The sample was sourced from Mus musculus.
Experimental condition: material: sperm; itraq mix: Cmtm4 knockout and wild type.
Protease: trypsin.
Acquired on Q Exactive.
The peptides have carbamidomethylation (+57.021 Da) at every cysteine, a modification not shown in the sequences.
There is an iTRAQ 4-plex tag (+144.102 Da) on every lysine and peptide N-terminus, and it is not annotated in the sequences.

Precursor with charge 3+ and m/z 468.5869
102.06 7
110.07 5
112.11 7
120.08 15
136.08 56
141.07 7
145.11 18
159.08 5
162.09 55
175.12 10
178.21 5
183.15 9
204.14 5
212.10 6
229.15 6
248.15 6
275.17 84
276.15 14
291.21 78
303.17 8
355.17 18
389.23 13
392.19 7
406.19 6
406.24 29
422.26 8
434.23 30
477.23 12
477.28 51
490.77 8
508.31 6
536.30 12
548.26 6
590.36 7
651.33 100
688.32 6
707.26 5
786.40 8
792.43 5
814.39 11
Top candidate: MLFDYLADK
Certainty: confident
Modifications: only the fixed ones | Precursor error: -1.5 ppm | Matched intensity: 56% | Backbone bonds with an ion: 8 of 8 | Organism: Mus musculus | Precursor neutral mass: 1402.739 Da | Order not fixed by the main ion series: none
Peak identities:
* 651.33 = b4
* 291.21 = y1
* 136.08 = Imm-Y
* 477.28 = y3
* 406.24 = y2
* 145.11 = cleaved tag
* 120.08 = Imm-F
* 276.15 = b1
* 389.23 = b2
* 536.30 = b3
* 814.39 = b5
* 786.40 = a5
* 590.36 = y4
* 248.15 = a1
* 508.31 = a3